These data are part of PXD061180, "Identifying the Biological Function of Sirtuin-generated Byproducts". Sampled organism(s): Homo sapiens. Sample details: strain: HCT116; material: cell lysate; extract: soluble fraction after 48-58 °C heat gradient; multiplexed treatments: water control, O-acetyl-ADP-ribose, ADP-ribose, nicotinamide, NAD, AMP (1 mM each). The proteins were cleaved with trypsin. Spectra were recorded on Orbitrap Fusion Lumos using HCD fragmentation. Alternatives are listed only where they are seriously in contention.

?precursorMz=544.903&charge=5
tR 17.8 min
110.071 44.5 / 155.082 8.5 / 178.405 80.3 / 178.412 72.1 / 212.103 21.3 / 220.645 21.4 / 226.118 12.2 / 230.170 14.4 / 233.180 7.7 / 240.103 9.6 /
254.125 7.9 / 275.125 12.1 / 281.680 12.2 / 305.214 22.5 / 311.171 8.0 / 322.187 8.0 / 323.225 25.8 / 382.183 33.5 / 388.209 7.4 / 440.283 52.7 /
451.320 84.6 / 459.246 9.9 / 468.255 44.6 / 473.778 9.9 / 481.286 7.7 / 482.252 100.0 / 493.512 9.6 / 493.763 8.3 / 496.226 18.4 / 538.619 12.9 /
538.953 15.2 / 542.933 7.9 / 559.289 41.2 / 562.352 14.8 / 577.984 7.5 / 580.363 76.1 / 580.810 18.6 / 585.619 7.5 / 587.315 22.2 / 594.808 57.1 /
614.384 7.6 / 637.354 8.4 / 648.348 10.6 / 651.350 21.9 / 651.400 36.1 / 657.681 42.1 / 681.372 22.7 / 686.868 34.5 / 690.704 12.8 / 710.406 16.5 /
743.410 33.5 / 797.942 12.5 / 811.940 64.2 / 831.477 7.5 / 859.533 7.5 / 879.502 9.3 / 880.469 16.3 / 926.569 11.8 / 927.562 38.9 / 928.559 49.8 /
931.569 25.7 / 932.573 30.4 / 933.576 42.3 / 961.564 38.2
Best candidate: [TMTpro]-RD[Dehydrated]QNYPGAIAIHHPNVAEK[TMTpro]
Estimated confidence: 85%
Other contenders: something else (prob. 15%)
Elemental formula: C109[13C]14H192N32[15N]4O33 | Intensity explained: 54% | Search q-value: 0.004 | Source protein: Protease 1 (P15636) | Protein's organism: Achromobacter lyticus | Observed mass: 2719.479 Da | Order not shown by the fragments: R1-Y5, P6-G7, P14-N15
Identified fragments:
110.071 44.5 <immonium H> / 155.082 8.5 <internal-PG> / 178.405 80.3 <none> / 178.412 72.1 <none> / 212.103 21.3 <internal-PN> / 220.645 21.4 <none> / 226.118 12.2 <internal-PGA> / 230.170 14.4 <none> / 233.180 7.7 <none> / 240.103 9.6 <none> /
254.125 7.9 <none> / 275.125 12.1 <internal-HH> / 281.680 12.2 <y2-H2O++> / 305.214 22.5 <tag ion> / 311.171 8.0 <internal-PNV> / 322.187 8.0 <internal-AIH> / 323.225 25.8 <none> / 382.183 33.5 <none> / 388.209 7.4 <internal-IHH> / 440.283 52.7 <none> /
451.320 84.6 <y1> / 459.246 9.9 <internal-AIHH> / 468.255 44.6 <none> / 473.778 9.9 <none> / 481.286 7.7 <y6++> / 482.252 100.0 <b5++> / 493.512 9.6 <none> / 493.763 8.3 <none> / 496.226 18.4 <none> / 538.619 12.9 <none> /
538.953 15.2 <none> / 542.933 7.9 <none> / 559.289 41.2 <b7++> / 562.352 14.8 <y2-H2O> / 577.984 7.5 <none> / 580.363 76.1 <y2> / 580.810 18.6 <none> / 585.619 7.5 <none> / 587.315 22.2 <b13+++> / 594.808 57.1 <b8++> /
614.384 7.6 <none> / 637.354 8.4 <none> / 648.348 10.6 <none> / 651.350 21.9 <b9++> / 651.400 36.1 <y3> / 657.681 42.1 <b15+++> / 681.372 22.7 <none> / 686.868 34.5 <b10++> / 690.704 12.8 <b16+++> / 710.406 16.5 <y10++> /
743.410 33.5 <b11++> / 797.942 12.5 <none> / 811.940 64.2 <b12++> / 831.477 7.5 <none> / 859.533 7.5 <none> / 879.502 9.3 <y14++> / 880.469 16.3 <b13++> / 926.569 11.8 <none> / 927.562 38.9 <none> / 928.559 49.8 <none> /
931.569 25.7 <none> / 932.573 30.4 <none> / 933.576 42.3 <none> / 961.564 38.2 <y6>